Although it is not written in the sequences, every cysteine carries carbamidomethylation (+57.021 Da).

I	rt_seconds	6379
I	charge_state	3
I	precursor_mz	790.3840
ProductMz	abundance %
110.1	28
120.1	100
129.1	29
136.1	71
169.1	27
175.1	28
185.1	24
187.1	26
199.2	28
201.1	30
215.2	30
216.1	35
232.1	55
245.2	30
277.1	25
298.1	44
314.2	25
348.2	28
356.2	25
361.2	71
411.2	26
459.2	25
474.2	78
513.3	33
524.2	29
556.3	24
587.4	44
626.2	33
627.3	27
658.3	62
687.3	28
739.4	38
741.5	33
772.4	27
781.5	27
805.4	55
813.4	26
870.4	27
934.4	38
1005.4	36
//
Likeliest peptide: TNPAELLYAEDFAEM(ox)ALIEGR 99%
PTMs: oxidation on M15
Error: +1.9 ppm
Matched intensity: 56%
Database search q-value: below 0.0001
Marked peaks:
120.1  Imm-F
136.1  Imm-Y
175.1  y1
215.2  y2-NH3
216.1  b2
232.1  y2
356.2  a4
361.2  y3
474.2  y4
513.3  b5
587.4  y5
626.2  b6
658.3  y6
739.4  b7
805.4  y7
934.4  y8
1005.4  y9

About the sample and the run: In terms of species, the sample is from Salmonella phage SPN3US. Conditions of this sample: material: cells; medium: M9CA medium with glucose. The digest was prepared with trypsin. Analysis was carried out on Orbitrap Fusion Lumos. The fragment scans are low resolution (about ±0.5 m/z).